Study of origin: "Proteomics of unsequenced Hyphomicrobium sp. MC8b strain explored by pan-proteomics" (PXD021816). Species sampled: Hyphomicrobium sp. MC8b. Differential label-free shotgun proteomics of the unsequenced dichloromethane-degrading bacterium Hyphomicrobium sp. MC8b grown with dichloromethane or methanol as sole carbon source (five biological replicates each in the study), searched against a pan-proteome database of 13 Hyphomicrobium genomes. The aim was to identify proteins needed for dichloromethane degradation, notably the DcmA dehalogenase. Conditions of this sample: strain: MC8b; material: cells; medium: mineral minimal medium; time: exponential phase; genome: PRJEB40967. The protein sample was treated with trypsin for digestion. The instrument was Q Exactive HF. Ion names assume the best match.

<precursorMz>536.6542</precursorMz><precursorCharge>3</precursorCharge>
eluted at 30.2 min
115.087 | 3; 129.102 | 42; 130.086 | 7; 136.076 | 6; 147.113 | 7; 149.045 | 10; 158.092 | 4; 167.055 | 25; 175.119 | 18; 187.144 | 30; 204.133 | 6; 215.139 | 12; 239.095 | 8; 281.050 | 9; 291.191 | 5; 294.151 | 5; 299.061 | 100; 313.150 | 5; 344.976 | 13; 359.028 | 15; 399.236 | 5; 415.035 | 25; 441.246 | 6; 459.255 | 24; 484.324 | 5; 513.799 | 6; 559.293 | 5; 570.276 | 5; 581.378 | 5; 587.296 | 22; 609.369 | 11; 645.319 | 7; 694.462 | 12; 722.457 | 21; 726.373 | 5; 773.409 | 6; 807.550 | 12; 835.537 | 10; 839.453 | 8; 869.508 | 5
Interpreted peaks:
y1+ 147.11
y2+ 204.13
y5+ 459.26
y7+ 645.32
y8+ 773.41
b3+ 399.24
b5+ 609.37
b6+ 722.46
b7+ 835.54
y1-H2O+ 129.10
y1-NH3+ 130.09
y5-H2O+ 441.25
a2+ 215.14
a5+ 581.38
a6+ 694.46
internal PGTG 313.15
Peptide call: LERPLLIKGEPGTGK
Match probability: 99%
Also possible: none
Elemental formula: C72H126N20O21 | Precursor error: +0.1 ppm | Share of listed intensity explained: 35% | Bonds covered: 8 of 14 | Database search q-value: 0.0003 | Residues the ladder does not order: L1-R3, P4-L5, G9-E10, P11-T13